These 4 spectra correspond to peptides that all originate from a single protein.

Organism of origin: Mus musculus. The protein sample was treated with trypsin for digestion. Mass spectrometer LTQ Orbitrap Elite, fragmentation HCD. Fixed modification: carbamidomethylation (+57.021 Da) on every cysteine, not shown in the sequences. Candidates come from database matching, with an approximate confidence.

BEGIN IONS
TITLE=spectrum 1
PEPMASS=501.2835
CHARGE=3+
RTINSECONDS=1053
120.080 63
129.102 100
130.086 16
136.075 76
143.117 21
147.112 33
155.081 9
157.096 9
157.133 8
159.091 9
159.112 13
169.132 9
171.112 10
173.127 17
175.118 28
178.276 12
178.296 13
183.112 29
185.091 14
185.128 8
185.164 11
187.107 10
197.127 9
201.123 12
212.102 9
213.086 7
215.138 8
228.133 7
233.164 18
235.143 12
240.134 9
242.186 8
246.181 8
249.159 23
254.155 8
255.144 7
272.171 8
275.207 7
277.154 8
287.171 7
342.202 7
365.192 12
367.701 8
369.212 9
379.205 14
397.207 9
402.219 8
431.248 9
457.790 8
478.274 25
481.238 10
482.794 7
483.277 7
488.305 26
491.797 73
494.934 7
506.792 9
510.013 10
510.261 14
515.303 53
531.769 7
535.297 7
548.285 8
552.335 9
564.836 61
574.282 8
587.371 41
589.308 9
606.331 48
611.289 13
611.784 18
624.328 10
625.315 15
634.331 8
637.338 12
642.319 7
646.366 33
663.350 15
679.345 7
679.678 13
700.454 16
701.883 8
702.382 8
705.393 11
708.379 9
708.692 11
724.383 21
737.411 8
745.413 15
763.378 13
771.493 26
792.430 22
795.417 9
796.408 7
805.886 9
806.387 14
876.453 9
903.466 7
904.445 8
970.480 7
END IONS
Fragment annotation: y1 +K at 147.112 | y2 +K at 275.207 | y7(2+) at 457.790 | y8(2+) +D at 515.303 | y9(2+) +V at 564.836 | y10(2+) +Y at 646.366 | y10(3+) at 431.248 | y1-18 at 129.102 | y1-17 at 130.086 | y8-17(2+) at 506.792 | a2 at 183.112 | Y immonium at 136.075
Assignment: [Gln->pyro-Glu]-QVYVDRLQELKK, probability 99%
Another precursor seems to contribute: PSKGPLQSVQVFGR (3+, m/z 500.62): y1 at 175.118 | b2 at 185.091 | y3 at 379.205 | y4 at 478.274 | y5 at 606.331 | y7 at 792.430

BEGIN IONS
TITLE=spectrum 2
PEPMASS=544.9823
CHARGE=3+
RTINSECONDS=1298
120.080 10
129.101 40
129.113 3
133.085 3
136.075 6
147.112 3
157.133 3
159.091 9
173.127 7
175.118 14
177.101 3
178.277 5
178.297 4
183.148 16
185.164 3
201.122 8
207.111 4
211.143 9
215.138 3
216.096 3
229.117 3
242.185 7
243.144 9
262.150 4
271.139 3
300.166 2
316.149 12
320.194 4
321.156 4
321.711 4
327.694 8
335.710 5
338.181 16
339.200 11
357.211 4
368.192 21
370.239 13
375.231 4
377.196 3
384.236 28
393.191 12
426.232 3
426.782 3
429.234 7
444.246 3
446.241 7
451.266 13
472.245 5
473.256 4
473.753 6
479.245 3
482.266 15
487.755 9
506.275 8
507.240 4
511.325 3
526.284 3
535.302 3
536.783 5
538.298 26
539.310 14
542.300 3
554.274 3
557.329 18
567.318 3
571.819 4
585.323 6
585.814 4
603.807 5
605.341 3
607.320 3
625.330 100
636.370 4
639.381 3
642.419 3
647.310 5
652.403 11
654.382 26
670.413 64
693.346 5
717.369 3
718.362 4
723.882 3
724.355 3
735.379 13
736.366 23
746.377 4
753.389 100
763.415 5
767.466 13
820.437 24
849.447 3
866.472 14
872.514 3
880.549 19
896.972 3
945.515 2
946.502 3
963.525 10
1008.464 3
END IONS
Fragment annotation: y1 +R at 175.118 | y2 +Y at 338.181 | y3 +L at 451.266 | y4 +S at 538.298 | y5 +S at 625.330 | y6 +Q at 753.389 | y6(2+) at 377.196 | y7 +I at 866.472 | y8 +P at 963.525 | y8(2+) at 482.266 | b2 +IK at 242.185 | b5 +SID at 557.329 | b6 +L at 670.413 | b6(2+) at 335.710 | b7 +P at 767.466 | b7(2+) at 384.236 | b8 +I at 880.549 | y2-17 at 321.156 | y5-18 at 607.320 | y6-18 at 735.379 | y6-17 at 736.366 | y6-18(2+) at 368.192 | y7-17 at 849.447 | y8-18 at 945.515 | y8-17 at 946.502 | y8-18(2+) at 473.256 | y8-17(2+) at 473.753 | b6-18 at 652.403 | b7-18(2+) at 375.231 | b12-18(2+) at 639.381 | a6 at 642.419 | parent-17(3+) at 539.310 | internal SI-28 at 173.127 | internal LP-28 at 183.148 | internal SI at 201.122 | internal LP at 211.143 | internal QS at 216.096 | internal ID at 229.117 | internal SID at 316.149 | internal PIQ at 339.200 | internal PIQS at 426.232 | internal SIDL at 429.234 | internal KSID at 444.246 | R immonium at 129.113 | Y immonium at 136.075
Assignment: IKSIDLPIQSSLYR, probability 95%

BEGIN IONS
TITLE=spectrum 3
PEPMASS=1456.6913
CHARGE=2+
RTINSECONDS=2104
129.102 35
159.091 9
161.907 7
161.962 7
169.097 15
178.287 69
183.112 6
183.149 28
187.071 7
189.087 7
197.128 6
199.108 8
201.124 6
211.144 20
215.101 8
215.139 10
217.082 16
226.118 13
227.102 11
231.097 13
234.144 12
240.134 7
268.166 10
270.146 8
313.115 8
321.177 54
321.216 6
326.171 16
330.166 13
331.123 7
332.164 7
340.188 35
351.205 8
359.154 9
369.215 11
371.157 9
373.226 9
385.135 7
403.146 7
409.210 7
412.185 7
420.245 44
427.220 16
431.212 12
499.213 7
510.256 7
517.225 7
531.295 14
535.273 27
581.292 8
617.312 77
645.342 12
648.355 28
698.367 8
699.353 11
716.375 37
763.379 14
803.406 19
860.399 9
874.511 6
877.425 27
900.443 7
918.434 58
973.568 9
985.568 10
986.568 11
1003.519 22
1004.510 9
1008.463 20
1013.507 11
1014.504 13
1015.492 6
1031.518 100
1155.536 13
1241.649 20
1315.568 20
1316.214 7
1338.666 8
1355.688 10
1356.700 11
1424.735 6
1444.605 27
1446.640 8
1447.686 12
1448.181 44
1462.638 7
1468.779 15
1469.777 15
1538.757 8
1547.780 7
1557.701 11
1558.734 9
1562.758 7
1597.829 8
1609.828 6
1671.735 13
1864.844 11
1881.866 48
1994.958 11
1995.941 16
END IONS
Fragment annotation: y2 +SK at 234.144 | y3 +S at 321.177 | y4 +V at 420.245 | y5 +D at 535.273 | y6 +L at 648.355 | y7 +D at 763.379 | y8 +N at 877.425 | y9 +M at 1008.463 | y10 +F at 1155.536 | y11 +C at 1315.568 | y12 +E at 1444.605 | y13 +I at 1557.701 | y14 +N at 1671.735 | y16 +PL at 1881.866 | y17 +L at 1994.958 | b3 +KLM at 373.226 | b5 +SA at 531.295 | b6 +N at 645.342 | b7 +A at 716.375 | b8 +S at 803.406 | b9 +D at 918.434 | b10 +L at 1031.518 | b12 +PL at 1241.649 | b13 +N at 1355.688 | b14 +I at 1468.779 | b15 +E at 1597.829 | y1-18 at 129.102 | y8-17 at 860.399 | y16-17 at 1864.844 | b7-18 at 698.367 | b7-17 at 699.353 | b10-18 at 1013.507 | b10-17 at 1014.504 | b13-17 at 1338.666 | a10 at 1003.519 | parent-18(2+) at 1447.686 | parent-17(2+) at 1448.181 | internal LP-28 at 183.149 | internal LP at 211.144 | internal DV at 215.101 | internal DLP at 326.171 | internal LMS at 332.164 | b13 13C at 1356.700 | b14 13C at 1469.777
Assignment: KLMSANASDLPLNIECFMNDLDVSSK, probability 99%

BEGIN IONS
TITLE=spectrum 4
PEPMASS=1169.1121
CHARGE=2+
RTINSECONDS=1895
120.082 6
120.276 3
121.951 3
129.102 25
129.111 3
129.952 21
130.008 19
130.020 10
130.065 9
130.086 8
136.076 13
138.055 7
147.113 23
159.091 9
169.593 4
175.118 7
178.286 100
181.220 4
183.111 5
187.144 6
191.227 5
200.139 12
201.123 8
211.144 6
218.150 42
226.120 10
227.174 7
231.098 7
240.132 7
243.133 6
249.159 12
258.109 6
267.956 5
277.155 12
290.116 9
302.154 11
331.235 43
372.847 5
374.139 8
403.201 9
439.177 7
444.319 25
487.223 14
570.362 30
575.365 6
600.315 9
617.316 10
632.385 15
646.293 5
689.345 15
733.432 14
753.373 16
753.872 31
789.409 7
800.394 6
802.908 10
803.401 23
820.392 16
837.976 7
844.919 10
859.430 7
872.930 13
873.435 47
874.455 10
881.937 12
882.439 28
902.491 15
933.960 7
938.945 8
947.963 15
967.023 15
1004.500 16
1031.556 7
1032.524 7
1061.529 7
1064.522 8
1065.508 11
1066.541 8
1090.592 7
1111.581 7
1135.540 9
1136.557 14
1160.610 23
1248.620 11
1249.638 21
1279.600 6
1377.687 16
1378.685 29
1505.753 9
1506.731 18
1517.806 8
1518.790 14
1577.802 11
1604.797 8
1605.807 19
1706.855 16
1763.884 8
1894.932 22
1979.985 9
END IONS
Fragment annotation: y1 +K at 147.113 | y2 +A at 218.150 | y3 +L at 331.235 | y4 +L at 444.319 | y5 +M at 575.365 | y6 +G at 632.385 | y7 +T at 733.432 | b2 +YL at 277.155 | b6 at 820.392 | b8 +PF at 1064.522 | b9 +A at 1135.540 | b10 +I at 1248.620 | b11 +E at 1377.687 | b11(2+) at 689.345 | b12 +Q at 1505.753 | b12(2+) at 753.373 | b13 +V at 1604.797 | b13(2+) at 802.908 | b15(2+) +TG at 881.937 | y1-18 at 129.102 | y1-17 at 130.086 | y2-18 at 200.139 | y2-17 at 201.123 | b14-17(2+) at 844.919 | b15-18(2+) at 872.930 | b15-17(2+) at 873.435 | b16-17(2+) at 938.945 | a2 at 249.159 | parent-17(2+) at 1160.610 | internal TGM at 290.116 | internal GML at 302.154 | internal TGML at 403.201 | F immonium at 120.082 | Y immonium at 136.076
Assignment: YLEEERPFAIEQVTGMLLAK, probability 99%

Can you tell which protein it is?
Heat shock 70 kDa protein 4L (Hspa4l, P48722).

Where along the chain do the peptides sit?
YLEEERPFAIEQVTGMLLAK (105-124), KLMSANASDLPLNIECFMNDLDVSSK (275-300), IKSIDLPIQSSLYR (577-590), QVYVDRLQELKK (672-683).

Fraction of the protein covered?
72 of 838 amino acid residues (9%).